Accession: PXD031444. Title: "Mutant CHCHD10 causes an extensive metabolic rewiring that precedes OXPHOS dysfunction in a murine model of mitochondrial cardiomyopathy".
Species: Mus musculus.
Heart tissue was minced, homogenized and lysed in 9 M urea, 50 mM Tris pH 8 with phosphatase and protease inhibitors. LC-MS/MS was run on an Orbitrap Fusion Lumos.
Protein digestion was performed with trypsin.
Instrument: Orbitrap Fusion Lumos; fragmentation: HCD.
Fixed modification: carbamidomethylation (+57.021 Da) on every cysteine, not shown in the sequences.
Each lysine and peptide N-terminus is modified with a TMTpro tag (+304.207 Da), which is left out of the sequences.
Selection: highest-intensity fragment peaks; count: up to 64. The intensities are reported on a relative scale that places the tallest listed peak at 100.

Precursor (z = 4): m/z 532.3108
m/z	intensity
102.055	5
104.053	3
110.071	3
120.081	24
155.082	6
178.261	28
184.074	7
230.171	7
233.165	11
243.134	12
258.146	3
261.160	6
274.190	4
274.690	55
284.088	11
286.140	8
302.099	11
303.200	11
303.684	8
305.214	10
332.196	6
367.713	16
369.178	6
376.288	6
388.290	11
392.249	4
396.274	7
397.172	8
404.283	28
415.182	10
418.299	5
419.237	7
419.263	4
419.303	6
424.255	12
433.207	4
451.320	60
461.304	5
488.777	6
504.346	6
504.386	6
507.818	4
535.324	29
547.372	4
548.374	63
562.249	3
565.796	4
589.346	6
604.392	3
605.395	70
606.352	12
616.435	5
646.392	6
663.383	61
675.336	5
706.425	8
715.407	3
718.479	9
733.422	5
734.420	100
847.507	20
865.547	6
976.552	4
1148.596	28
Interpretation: VMAGALEGDIFIGPK
Certainty: 70%
Close rivals: VMAGALEGDLFIGPK, probability 30%
Observed mass: 2125.214 Da
Annotated peaks (best match): y(1) +K at 451.320 | y(2) +P at 548.374 | y(2)++ at 274.690 | y(3) +G at 605.395 | y(3)++ at 303.200 | y(4) +I at 718.479 | y(5) +F at 865.547 | b(1) +V at 404.283 | b(2) +M at 535.324 | b(4) +AG at 663.383 | b(5) +A at 734.420 | b(6) +L at 847.507 | b(7) +E at 976.552 | b(9) +GD at 1148.596 | a(1) at 376.288 | a(5) at 706.425 | int GP at 155.082 | int IF-CO at 233.165 | int LE at 243.134 | int IF at 261.160 | int EGD-H2O at 284.088 | int GDI at 286.140 | int EGD at 302.099 | int LEGD at 415.182 | int GDIF at 433.207 | E immonium at 102.055 | M immonium at 104.053 | F immonium at 120.081 | intact tag at 305.214